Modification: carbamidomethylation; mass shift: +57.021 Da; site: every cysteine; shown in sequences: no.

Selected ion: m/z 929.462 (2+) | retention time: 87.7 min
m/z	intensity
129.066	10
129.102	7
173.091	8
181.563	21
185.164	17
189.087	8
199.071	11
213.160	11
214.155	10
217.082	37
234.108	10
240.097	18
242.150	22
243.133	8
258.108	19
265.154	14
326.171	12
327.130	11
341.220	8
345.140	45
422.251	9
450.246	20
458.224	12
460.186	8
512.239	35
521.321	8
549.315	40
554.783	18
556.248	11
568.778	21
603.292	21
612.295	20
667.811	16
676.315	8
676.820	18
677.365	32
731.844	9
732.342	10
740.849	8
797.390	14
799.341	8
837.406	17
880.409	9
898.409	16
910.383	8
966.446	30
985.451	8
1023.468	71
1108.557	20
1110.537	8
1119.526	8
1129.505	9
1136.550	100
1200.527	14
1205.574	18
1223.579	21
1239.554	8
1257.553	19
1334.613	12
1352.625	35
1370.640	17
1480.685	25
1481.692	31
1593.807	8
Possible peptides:
1. IQAHVQCEGLSEQLVF - 99%
Elemental formula: C81H128N22O26S
Theoretical neutral mass: 1856.9091 Da
Intensity explained: 76%
Taxon: Homo sapiens
Precursor neutral mass: 1856.909 Da
Stretches of unproven order: I1-Q2, A3-H4, Q6-C7, V15-F16
Peak identities:
185.164 → LV-CO internal
189.087 → SE-CO internal
199.071 → SE-H2O internal
213.160 → LV internal
214.155 → a2
217.082 → SE internal
240.097 → EQ-H2O internal
242.150 → b2
258.108 → EQ internal
265.154 → y2
327.130 → SEQ-H2O internal
341.220 → QLV internal
345.140 → SEQ internal
422.251 → a4
450.246 → b4
458.224 → LSEQ internal
460.186 → CEGL internal
512.239 → b9++
521.321 → a5
549.315 → b5
568.778 → b10++
603.292 → b11-H2O++
612.295 → b11++
667.811 → b12-H2O++
676.820 → b12++
731.844 → b13-H2O++
732.342 → b13-H2O++ M+1
740.849 → b13++
797.390 → b14++
837.406 → b7
966.446 → b8
1023.468 → b9
1108.557 → a10
1119.526 → b10-NH3
1136.550 → b10
1205.574 → b11-H2O
1223.579 → b11
1334.613 → b12-H2O
1352.625 → b12
1480.685 → b13
1481.692 → b13 M+1

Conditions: Origin (species): Homo sapiens. Digested with chymotrypsin. MS/MS on Orbitrap Eclipse, fragmentation by HCD.